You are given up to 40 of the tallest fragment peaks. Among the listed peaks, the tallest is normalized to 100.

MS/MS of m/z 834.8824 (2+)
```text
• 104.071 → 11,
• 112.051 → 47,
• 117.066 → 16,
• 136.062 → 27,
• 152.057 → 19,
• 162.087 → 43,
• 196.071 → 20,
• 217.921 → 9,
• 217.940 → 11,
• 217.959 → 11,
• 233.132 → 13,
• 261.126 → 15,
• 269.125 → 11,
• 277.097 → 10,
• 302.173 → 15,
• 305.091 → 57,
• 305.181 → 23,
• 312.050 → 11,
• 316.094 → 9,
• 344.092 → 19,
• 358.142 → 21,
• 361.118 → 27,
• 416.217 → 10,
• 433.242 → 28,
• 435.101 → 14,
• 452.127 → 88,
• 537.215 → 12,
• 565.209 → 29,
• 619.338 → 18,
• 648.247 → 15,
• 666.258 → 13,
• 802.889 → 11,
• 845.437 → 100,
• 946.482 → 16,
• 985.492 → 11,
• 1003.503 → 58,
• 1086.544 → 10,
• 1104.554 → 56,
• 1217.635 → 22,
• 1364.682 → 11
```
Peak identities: {"117.066": "a1", "233.132": "M(ox)L-CO internal", "261.126": "M(ox)L internal", "277.097": "a2", "305.091": "b2", "305.181": "y3", "416.217": "y4-NH3", "433.242": "y4", "452.127": "b3", "537.215": "a4", "565.209": "b4", "619.338": "y6", "648.247": "b5-H2O", "666.258": "b5", "845.437": "y8", "946.482": "y9", "985.492": "y10-H2O", "1003.503": "y10", "1086.544": "y11-H2O", "1104.554": "y11", "1217.635": "y12", "1364.682": "y13"}
Candidate: (cam)-SC(cam)M(ox)LTGTPESVQSAK, probable, 85%
PTMs: carbamidomethylation on the N-terminus, carbamidomethylation on C2 and oxidation on M3 | Chemical formula: C66H113N19O27S2 | Calculated monoisotopic mass: 1667.7495 Da | Intensity explained: 65% | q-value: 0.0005 | Species: Homo sapiens | Measured neutral mass: 1667.750 Da | Order not fixed by the main ion series: S1-C2, P8-E9, S10-V11, S13-K15

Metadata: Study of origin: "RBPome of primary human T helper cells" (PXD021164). organism=Homo sapiens. The sample: material: CD4+ T helper cells (TH0 culture); treatment: UV crosslinking; extract: oligo-dT RNA interactome capture eluate, RNase treated. Proteins were digested with trypsin. Instrument used: Q Exactive HF. Fragmentation used: HCD.